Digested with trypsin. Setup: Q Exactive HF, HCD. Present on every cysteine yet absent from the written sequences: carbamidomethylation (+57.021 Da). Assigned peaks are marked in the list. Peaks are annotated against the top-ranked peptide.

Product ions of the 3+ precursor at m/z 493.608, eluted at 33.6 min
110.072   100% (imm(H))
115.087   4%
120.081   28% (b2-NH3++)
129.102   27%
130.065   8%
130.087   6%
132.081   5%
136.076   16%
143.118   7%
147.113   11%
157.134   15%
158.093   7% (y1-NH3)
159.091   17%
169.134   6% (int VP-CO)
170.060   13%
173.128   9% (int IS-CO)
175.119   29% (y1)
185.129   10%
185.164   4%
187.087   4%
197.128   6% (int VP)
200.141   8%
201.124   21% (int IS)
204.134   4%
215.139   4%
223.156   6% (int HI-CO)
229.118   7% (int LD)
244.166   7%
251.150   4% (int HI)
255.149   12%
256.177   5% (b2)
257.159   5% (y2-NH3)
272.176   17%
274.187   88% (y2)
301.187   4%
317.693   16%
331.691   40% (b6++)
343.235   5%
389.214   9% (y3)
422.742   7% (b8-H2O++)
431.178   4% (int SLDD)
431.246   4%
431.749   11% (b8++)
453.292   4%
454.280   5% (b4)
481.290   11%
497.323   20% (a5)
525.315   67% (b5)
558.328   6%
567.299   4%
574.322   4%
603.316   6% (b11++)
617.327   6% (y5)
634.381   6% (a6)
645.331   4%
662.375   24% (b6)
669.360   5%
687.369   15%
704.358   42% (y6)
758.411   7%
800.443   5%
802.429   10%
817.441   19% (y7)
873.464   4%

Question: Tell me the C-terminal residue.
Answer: Arginine, R.

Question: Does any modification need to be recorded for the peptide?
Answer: The answer is no.

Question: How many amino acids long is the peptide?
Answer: 13 residues.

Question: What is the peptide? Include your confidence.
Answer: RVPTAHISLDDVR 0.99